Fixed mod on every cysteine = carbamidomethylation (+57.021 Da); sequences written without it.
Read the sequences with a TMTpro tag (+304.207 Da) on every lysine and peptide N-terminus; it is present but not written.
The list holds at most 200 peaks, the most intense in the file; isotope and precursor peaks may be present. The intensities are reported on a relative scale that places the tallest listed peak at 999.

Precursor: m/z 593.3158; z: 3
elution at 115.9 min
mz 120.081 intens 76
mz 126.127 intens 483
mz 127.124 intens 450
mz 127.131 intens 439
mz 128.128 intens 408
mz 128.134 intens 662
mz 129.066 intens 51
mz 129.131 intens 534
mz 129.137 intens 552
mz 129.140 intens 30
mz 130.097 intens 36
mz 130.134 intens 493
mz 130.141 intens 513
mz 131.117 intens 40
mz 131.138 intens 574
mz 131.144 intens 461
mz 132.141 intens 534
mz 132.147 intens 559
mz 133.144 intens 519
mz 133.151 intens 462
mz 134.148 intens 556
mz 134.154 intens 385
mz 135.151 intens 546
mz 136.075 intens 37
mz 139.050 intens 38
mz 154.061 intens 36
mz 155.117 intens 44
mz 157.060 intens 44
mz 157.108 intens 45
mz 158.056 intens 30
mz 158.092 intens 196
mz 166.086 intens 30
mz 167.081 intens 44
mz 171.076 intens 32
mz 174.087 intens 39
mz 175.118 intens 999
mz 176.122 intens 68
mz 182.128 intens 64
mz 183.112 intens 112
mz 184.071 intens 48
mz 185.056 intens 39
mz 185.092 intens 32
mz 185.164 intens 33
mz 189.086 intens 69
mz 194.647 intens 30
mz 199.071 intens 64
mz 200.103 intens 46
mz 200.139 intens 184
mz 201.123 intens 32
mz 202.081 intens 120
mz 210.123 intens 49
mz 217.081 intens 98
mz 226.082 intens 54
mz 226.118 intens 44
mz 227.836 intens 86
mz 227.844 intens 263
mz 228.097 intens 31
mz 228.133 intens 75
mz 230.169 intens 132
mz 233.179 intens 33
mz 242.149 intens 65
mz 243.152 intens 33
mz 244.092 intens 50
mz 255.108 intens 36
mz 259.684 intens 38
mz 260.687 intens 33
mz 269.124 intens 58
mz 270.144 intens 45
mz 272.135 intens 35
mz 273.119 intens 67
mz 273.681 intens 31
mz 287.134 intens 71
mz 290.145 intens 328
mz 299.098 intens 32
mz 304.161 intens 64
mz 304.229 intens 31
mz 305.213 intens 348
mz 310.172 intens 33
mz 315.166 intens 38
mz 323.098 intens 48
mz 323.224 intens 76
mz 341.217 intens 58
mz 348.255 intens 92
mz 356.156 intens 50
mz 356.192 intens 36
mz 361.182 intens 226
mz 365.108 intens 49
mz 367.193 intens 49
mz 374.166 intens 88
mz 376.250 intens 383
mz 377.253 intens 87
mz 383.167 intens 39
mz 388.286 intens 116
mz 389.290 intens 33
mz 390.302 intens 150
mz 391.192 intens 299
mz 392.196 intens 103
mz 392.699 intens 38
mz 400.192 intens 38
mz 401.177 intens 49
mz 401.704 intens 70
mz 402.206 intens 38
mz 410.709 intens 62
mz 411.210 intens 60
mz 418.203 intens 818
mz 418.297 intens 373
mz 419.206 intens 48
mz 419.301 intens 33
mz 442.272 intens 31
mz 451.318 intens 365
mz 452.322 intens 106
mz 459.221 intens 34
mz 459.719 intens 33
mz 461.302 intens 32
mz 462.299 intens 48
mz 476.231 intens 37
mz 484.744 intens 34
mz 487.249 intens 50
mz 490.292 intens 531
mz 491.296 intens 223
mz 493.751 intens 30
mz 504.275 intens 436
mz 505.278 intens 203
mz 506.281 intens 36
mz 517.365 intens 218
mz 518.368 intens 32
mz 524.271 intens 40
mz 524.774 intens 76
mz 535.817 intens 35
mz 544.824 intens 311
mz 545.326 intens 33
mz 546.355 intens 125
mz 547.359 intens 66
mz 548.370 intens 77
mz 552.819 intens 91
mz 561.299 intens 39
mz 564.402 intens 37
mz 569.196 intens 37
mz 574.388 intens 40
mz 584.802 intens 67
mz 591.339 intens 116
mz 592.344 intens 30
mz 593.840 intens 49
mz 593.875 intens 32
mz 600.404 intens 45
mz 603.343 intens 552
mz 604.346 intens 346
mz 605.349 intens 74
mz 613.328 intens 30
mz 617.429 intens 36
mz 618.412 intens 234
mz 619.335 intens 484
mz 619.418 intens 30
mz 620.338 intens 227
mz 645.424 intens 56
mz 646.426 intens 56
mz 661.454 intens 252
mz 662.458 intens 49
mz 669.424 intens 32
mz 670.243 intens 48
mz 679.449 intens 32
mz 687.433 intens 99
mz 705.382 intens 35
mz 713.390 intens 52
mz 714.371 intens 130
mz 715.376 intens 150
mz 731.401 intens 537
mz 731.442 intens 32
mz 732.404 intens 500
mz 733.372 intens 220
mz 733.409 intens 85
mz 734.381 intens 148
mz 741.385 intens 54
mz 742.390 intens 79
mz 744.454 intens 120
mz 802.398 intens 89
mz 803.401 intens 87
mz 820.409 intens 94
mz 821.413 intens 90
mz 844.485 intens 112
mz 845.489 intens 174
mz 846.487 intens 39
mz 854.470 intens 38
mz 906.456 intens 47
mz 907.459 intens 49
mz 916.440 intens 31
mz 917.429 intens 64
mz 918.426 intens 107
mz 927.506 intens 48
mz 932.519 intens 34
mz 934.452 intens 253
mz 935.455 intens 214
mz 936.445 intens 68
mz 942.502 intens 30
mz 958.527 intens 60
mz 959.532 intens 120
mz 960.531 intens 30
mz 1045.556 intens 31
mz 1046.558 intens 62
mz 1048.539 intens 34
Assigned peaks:
126.127	reporter ion
127.124	reporter ion
127.131	reporter ion
128.128	reporter ion
128.134	reporter ion
129.131	reporter ion
129.137	reporter ion
129.140	reporter ion
130.134	reporter ion
130.141	reporter ion
131.138	reporter ion
131.144	reporter ion
132.141	reporter ion
132.147	reporter ion
133.144	reporter ion
133.151	reporter ion
134.148	reporter ion
134.154	reporter ion
135.151	reporter ion
157.108	y1-H2O
158.092	y1-NH3
174.087	internal NS-CO
175.118	y1
176.122	y1 M+1
183.112	internal LS-H2O
184.071	internal NS-H2O
189.086	internal SE-CO
199.071	internal SE-H2O
200.139	internal NI-CO
201.123	internal LS
202.081	internal NS
217.081	internal SE
226.082	internal NE-H2O
228.133	internal NI
242.149	internal IQ
244.092	internal NE
287.134	y2-NH3
304.161	y2
305.213	tag ion
315.166	internal SNI
341.217	internal IQV
348.255	a1
356.192	internal NIQ
374.166	y3-NH3
376.250	b1
377.253	b1 M+1
391.192	y3
392.196	y3 M+1
462.299	a2
487.249	y4-NH3
490.292	b2
491.296	b2 M+1
504.275	y4
505.278	y4 M+1
506.281	y4 M+2
591.339	a3
592.344	a3 M+1
603.343	y5
604.346	y5 M+1
605.349	y5 M+2
619.335	b3
620.338	b3 M+1
705.382	a4
713.390	y6-H2O
714.371	y6-NH3
731.401	y6
732.404	y6 M+1
733.372	b4
733.409	y6 M+2
734.381	b4 M+1
802.398	b5-H2O
803.401	b5-H2O M+1
820.409	b5
821.413	b5 M+1
844.485	y7
906.456	a6
907.459	a6 M+1
916.440	b6-H2O
917.429	b6-NH3
934.452	b6
935.455	b6 M+1
958.527	y8
1045.556	y9
Matches:
1) ANENSNIQVLSER (confidence 99%)
PTMs: only the fixed ones
Explained intensity: 68%
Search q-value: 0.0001
Species: Homo sapiens

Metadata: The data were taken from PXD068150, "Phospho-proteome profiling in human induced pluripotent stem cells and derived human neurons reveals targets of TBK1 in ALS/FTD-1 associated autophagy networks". Source species: Homo sapiens. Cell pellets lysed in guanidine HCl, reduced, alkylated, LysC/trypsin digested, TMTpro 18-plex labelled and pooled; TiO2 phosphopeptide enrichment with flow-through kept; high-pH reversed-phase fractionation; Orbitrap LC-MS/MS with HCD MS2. The sample: method: TMTpro 18-plex, Orbitrap HCD MS2. Protease for the digest: trypsin. The data were collected using HCD fragmentation.